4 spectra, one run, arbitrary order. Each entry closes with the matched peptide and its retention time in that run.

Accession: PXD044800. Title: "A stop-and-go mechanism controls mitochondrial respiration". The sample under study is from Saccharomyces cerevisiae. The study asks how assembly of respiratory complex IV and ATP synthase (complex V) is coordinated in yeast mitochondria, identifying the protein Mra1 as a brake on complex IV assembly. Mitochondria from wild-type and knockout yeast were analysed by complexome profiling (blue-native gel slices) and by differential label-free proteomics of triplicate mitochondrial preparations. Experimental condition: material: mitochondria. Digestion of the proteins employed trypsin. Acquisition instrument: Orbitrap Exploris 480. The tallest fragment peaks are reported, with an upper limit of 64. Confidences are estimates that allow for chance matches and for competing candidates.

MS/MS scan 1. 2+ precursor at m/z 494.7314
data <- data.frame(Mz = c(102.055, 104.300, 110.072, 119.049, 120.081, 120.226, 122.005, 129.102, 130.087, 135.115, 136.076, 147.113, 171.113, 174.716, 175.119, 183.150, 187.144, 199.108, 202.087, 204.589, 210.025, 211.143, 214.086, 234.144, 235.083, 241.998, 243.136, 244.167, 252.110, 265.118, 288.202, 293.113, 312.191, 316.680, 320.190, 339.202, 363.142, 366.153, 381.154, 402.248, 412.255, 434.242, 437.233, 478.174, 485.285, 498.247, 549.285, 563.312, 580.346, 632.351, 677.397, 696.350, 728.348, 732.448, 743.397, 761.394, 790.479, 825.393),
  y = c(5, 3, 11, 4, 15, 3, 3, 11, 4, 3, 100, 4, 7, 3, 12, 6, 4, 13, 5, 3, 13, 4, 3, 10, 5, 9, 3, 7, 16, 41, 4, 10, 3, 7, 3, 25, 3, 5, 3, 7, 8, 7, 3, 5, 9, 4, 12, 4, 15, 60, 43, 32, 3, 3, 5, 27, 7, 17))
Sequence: YEFM(+15.99)NIR (confidence 0.99)
What each peak is:
102.055 imm(E)
120.081 imm(F)
136.076 imm(Y)
175.119 y1
265.118 a2
288.202 y2
293.113 b2
402.248 y3
485.285 y4-CH4SO
549.285 y4
632.351 y5-CH4SO
696.350 y5
761.394 y6-CH4SO
825.393 y6
Recorded at 74.8 min

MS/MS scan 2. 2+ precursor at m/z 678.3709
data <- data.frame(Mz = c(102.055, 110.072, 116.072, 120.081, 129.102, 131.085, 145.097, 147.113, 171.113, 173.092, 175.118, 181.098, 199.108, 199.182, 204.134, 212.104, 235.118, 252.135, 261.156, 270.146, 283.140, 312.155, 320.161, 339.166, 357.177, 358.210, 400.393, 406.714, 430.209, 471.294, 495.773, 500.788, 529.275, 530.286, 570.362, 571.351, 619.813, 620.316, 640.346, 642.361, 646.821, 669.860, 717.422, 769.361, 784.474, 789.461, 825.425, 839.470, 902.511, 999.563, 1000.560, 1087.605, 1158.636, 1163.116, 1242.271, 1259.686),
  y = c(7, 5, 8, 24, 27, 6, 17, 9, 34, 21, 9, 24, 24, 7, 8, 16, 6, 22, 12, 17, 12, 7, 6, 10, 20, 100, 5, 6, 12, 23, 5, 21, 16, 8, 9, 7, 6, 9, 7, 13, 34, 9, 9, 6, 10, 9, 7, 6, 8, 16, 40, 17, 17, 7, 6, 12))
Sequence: PTASPNAFVLPGGK (confidence 0.99)
What each peak is:
120.081 imm(F)
129.102 y1-H2O
145.097 int(TA-CO)
147.113 y1
171.113 a2
173.092 int(TA)
181.098 b2-H2O
199.108 b2
204.134 y2
212.104 int(PN)
252.135 b3-H2O
261.156 y3
270.146 b3
283.140 int(PNA)
339.166 b4-H2O
357.177 b4
358.210 y4
430.209 int(PNAF)
471.294 y5
529.275 int(PNAFV)
570.362 y6
642.361 int(PNAFVL)
669.860 parent-NH3++
902.511 y9
999.563 y10
Recorded at 90.7 min

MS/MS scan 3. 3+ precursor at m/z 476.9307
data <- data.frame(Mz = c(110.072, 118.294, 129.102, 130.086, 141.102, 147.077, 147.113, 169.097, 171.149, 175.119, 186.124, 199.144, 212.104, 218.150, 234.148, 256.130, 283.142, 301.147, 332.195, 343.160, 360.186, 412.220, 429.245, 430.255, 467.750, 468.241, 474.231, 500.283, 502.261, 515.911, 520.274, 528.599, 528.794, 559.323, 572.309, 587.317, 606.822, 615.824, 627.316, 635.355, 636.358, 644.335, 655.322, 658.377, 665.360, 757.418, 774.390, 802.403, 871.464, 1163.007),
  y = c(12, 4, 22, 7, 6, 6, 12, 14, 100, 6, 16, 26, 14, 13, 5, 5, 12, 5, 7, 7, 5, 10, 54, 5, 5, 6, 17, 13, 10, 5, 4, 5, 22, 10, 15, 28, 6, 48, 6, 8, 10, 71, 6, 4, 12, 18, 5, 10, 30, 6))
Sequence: VVSSK(+57.02)NIGSAPNAK (confidence 0.90)
What each peak is:
129.102 y1-H2O
130.086 y1-NH3
141.102 int(AP-CO)
147.113 y1
169.097 int(AP)
171.149 a2
199.144 b2
212.104 int(PN)
218.150 y2
256.130 int(SAP)
283.142 int(APN)
332.195 y3
360.186 int(SSK(+57.02))
412.220 y4-NH3
429.245 y4
474.231 int(SSK(+57.02)N)
500.283 y5
520.274 y10-NH3++
528.794 y10++
572.309 y11++
587.317 y6
606.822 y12-H2O++
615.824 y12++
627.316 y7-NH3
644.335 y7
665.360 y13++
757.418 y8
871.464 y9
Recorded at 37.5 min

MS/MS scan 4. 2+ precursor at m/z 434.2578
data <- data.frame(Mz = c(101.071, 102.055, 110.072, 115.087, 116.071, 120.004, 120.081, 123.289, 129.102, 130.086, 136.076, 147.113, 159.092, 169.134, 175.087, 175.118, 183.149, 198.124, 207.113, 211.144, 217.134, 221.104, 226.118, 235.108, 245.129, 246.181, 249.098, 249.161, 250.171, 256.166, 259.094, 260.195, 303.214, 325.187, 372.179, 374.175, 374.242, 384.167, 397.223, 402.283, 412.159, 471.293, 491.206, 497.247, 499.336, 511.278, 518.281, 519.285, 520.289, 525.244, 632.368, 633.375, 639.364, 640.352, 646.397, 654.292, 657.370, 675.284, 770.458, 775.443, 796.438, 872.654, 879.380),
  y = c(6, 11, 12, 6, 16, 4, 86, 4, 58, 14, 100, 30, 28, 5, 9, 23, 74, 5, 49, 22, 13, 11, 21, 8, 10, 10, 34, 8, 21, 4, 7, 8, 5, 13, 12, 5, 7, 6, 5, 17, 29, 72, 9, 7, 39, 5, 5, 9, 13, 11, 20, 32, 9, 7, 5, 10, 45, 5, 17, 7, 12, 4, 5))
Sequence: PLWPQVK (confidence 0.99)
What each peak is:
101.071 imm(Q)
129.102 y1-H2O
130.086 y1-NH3
147.113 y1
159.092 imm(W)
183.149 a2
211.144 b2
246.181 y2
325.187 int(PQV)
374.242 y3
397.223 b3
471.293 y4
640.352 y5-NH3
657.370 y5
770.458 y6
Recorded at 89.3 min